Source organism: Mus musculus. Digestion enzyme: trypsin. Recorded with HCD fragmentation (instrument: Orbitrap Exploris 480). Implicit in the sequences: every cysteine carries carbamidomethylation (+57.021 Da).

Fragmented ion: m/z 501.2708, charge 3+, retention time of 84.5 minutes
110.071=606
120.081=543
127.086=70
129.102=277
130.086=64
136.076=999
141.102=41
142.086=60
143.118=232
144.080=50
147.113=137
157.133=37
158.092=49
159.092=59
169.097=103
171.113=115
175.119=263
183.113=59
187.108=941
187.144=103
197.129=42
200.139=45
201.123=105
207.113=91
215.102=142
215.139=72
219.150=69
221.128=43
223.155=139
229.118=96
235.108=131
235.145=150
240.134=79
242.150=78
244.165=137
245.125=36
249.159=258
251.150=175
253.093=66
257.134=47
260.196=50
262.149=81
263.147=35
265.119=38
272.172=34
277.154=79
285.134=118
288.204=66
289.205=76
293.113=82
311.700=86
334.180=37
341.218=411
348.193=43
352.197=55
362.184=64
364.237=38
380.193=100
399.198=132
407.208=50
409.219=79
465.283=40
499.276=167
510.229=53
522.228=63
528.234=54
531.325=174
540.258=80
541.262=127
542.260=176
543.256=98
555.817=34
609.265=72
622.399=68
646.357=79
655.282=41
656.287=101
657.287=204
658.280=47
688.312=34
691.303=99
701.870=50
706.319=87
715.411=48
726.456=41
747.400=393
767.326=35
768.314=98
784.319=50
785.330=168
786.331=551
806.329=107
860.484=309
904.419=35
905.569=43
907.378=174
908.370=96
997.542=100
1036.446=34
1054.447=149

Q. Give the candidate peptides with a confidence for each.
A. VYEIHITDASVVR (0.99)

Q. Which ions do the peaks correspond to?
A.
- imm(Y), 136.076
- imm(H), 110.071
- y7, 747.400
- y8, 860.484
- y1, 175.119
- y5, 531.325
- y9++, 499.276
- a2, 235.145
- y9, 997.542
- int EIH, 380.193
- int YEIH, 543.256
- y6, 646.357
- int EIH-H2O, 362.184
- int HIT, 352.197
- y12++, 701.870
- y1-NH3, 158.092
- int IHIT, 465.283
- int IHI, 364.237
- y10++, 555.817

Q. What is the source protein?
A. WD repeat-containing protein 70 (Wdr70, Q3TWF6), residues 467 to 479.

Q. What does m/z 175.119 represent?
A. That's y1 at m/z 175.119, in other words the last residue (R), charge 1+.